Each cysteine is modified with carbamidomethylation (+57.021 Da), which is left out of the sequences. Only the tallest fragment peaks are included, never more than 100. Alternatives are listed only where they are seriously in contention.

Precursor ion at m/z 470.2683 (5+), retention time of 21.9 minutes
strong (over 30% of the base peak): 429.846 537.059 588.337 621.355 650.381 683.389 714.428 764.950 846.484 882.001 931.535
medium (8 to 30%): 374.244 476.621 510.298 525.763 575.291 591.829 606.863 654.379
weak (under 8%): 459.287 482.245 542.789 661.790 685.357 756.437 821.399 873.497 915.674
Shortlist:
1. TTPSVVAYTKSGDRLVGQIAKR (90%)
PTMs: none
Calculated mass: 2346.3019 Da
Bonds covered: 9 of 21
Measured neutral mass: 2346.305 Da
Stretches of unproven order: T1-P3, G12-R22
Peak labels: y(11)^2 = 606.863, y(12)^2 +S = 650.381, y(13)^2 +K = 714.428, y(13)^3 = 476.621, y(14)^2 +T = 764.950, y(14)^3 = 510.298, y(15)^2 +Y = 846.484, y(16)^2 +A = 882.001, y(16)^3 = 588.337, y(17)^2 +V = 931.535, y(17)^3 = 621.355, y(18)^3 +V = 654.379, y(19)^3 +S = 683.389, y(14)-NH3^2 = 756.437, y(16)-NH3^2 = 873.497

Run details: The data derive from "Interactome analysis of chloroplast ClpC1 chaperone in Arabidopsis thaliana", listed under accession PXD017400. Source species: Arabidopsis thaliana. The sample: material: rosette leaf, StrepTactin affinity eluate. The digestion used trypsin. Tandem mass spectra were obtained on Q Exactive.